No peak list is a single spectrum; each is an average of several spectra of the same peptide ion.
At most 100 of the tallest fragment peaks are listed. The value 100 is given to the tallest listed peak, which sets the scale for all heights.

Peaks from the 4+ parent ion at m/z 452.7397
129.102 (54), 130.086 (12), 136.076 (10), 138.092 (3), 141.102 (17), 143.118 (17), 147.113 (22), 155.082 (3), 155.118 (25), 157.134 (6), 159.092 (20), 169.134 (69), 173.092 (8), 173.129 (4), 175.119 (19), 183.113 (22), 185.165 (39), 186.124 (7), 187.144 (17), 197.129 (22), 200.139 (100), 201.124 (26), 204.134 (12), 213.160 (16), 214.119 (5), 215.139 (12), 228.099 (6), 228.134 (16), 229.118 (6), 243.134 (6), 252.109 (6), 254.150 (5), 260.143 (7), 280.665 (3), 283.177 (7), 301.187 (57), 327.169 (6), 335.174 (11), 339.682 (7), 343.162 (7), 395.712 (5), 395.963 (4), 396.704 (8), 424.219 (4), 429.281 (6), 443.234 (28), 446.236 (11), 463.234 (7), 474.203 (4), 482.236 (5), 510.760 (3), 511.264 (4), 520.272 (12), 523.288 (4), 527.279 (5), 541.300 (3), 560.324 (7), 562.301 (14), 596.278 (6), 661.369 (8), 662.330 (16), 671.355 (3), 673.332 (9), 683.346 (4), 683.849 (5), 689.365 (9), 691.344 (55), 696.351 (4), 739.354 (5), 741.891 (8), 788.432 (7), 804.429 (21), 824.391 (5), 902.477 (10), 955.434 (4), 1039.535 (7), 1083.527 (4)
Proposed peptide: N[Deamidated]IPVGSTVHNVEMKPGK 99%
PTMs: deamidation on N1
Molecular formula: C78H130N22O25S
Share of listed intensity explained: 31%
Bonds covered: 11 of 16
Source protein: Large ribosomal subunit protein uL2 (rplB, P60422)
Ions assigned: [(129.102, "y1-H2O"), (130.086, "y1-NH3"), (147.113, "y1"), (186.124, "y2-H2O"), (201.124, "a2"), (204.134, "y2"), (229.118, "b2"), (254.150, "int. PVG"), (280.665, "y5 2+"), (283.177, "y3-H2O"), (301.187, "y3"), (343.162, "int. NVE"), (395.712, "y15 4+"), (395.963, "y15 4+ isotope"), (429.281, "y4"), (474.203, "int. NVEM"), (510.760, "b10 2+"), (511.264, "y9-H2O 2+"), (520.272, "y9 2+"), (527.279, "y15 3+"), (541.300, "int. PVGSTV"), (560.324, "y5"), (671.355, "y6-H2O"), (683.346, "y13-H2O 2+"), (683.849, "y13-NH3 2+"), (689.365, "y6"), (741.891, "y14 2+"), (788.432, "y7"), (902.477, "y8"), (1039.535, "y9")]

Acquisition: The sample was taken from Escherichia coli. Precursor fragmentation: HCD.